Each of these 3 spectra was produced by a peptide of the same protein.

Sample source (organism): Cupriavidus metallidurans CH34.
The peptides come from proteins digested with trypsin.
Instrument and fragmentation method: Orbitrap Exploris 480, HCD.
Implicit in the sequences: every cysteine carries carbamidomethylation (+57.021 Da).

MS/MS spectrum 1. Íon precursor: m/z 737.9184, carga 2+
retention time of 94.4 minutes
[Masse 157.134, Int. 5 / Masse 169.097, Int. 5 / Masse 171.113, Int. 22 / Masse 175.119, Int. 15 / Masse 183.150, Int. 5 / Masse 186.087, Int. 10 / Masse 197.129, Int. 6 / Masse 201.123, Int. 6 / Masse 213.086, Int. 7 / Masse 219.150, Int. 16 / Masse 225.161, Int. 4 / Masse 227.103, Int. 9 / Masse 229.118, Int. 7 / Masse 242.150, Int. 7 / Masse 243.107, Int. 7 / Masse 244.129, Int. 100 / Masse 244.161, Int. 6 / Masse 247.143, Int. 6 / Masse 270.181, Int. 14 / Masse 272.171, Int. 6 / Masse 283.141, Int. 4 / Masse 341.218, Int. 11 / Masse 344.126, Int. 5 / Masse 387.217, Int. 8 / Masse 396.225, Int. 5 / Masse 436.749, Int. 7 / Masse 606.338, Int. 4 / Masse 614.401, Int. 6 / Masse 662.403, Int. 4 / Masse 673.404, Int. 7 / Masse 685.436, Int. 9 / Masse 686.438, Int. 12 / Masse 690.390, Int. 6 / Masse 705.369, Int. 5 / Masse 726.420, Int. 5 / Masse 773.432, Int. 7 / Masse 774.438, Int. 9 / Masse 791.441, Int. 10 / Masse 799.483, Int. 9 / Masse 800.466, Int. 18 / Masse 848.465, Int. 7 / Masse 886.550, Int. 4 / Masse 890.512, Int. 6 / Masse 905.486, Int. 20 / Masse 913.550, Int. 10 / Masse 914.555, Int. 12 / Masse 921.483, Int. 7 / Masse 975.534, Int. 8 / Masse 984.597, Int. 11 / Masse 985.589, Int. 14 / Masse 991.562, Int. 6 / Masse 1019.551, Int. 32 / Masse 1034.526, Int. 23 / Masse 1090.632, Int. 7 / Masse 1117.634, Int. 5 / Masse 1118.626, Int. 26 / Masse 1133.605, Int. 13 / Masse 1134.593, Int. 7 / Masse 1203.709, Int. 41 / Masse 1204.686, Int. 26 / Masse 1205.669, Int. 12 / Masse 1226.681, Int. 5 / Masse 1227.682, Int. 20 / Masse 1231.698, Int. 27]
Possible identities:
1) RVTYAVTVEVLPQ (highly likely, 95%)
Marked peaks:
ion	m/z
y2	244.129
a11	1203.709
b9	1019.551
b11	1231.698
b10	1118.626
b7	791.441
y2-NH3	227.103
b7-H2O++	387.217
b7-H2O	773.432
b8-H2O++	436.749
a10	1090.632
b8	890.512
b6	690.390
a9	991.562
b7++	396.225
a6	662.403

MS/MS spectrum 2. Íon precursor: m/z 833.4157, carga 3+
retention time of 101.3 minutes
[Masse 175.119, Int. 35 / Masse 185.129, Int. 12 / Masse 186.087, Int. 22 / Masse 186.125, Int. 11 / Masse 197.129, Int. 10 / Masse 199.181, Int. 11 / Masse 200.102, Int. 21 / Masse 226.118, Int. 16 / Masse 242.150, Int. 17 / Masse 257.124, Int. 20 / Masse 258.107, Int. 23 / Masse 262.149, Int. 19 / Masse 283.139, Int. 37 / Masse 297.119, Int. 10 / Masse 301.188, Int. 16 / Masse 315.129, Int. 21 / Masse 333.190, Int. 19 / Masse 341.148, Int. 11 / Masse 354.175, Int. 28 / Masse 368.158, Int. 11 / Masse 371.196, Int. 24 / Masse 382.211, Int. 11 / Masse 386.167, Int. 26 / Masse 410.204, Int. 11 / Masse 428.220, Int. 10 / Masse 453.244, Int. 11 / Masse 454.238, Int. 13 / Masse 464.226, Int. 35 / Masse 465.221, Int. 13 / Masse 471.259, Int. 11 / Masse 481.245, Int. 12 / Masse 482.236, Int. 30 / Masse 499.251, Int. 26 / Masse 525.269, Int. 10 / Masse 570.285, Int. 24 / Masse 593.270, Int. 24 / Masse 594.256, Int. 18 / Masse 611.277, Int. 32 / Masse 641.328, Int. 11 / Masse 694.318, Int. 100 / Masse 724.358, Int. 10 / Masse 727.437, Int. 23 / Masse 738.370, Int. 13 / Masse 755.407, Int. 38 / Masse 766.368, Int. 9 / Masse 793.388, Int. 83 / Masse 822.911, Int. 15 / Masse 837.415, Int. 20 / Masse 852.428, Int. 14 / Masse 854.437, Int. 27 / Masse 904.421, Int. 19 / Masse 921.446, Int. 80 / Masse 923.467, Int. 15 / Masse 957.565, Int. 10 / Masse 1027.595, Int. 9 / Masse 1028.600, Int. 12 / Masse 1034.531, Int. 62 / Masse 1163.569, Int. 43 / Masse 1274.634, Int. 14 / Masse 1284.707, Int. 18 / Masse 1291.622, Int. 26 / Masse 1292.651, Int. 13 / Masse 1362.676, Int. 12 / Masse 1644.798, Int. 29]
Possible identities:
1) GAADALAANVPANAQELQVTEMASR (almost certain, 99%)
Marked peaks:
ion	m/z
y6	694.318
y7	793.388
y8	921.446
y9	1034.531
y10	1163.569
internal PAN	283.139
y4	464.226
y1	175.119
internal PANAQE	611.277
internal PANAQ	482.236
y15	1644.798
internal PANA	354.175
b10	854.437
y11	1291.622
b6	499.251
b5	386.167
y5	593.270
b7	570.285
internal QE	258.107
internal AN	186.087
b3	200.102
b4	315.129
internal AAN	257.124
b10-NH3	837.415
y3	333.190
y2	262.149
y8-NH3	904.421
internal LQ	242.150
y15++	822.911
b6-H2O	481.245
y12	1362.676
internal AL	185.129
a6	471.259
internal ANVP	382.211
b5-H2O	368.158
b8	641.328
b4-H2O	297.119
internal VP	197.129

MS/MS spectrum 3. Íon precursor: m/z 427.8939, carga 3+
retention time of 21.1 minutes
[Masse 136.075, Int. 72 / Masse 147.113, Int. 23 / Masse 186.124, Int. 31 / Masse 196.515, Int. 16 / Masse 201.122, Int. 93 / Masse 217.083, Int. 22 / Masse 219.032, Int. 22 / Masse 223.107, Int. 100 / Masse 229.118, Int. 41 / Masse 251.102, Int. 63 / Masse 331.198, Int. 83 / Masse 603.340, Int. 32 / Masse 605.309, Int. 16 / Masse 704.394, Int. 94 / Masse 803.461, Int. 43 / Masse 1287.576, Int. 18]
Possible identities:
1) VESYVTSGKPSK (almost certain, 99%)
Marked peaks:
ion	m/z
internal SY-CO	223.107
y7	704.394
a2	201.122
y3	331.198
imm Y	136.075
internal SY	251.102
y8	803.461
b2	229.118
y6	603.340
internal GK	186.124
y1	147.113
internal ES	217.083

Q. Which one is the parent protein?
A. DUF4198 domain-containing protein (Rmet_5638, Q1LBH9).

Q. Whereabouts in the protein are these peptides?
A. GAADALAANVPANAQELQVTEMASR (130-154), VESYVTSGKPSK (155-166), RVTYAVTVEVLPQ (265-277).

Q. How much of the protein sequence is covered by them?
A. Coverage by residue: 50 of 277 (18%).